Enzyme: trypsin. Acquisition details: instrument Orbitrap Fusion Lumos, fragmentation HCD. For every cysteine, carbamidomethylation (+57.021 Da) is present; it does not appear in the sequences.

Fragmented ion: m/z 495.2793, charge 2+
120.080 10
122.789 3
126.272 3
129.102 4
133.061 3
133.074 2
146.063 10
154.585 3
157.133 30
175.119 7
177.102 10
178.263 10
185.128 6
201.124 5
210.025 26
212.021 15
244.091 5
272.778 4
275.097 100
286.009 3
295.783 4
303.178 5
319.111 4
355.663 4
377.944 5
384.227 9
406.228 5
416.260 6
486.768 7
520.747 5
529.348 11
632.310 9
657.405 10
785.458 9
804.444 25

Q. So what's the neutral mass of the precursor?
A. From (m/z − 1.00728) × 2 we get 988.544 Da.

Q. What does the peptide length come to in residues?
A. 8 residues in total.

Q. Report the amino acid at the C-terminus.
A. The residue is arginine (R).

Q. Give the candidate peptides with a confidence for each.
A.
* GFQQLLQR: 0.99

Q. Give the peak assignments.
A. Imm-F = 120.080; y1 = 175.119; a2 = 177.102; y2 = 303.178; y3 = 416.260; p-NH3++ = 486.768; y4 = 529.348; y5 = 657.405; y6 = 785.458

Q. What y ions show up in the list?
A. y1, y2, y3, y4, y5 and y6.

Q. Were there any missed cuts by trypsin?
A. No missed sites.

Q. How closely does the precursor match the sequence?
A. By calculation the m/z is 495.2800, which means an error of -1.4 ppm.

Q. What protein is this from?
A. Plasma serine protease inhibitor (Serpina5, P70458), residues 108 to 115.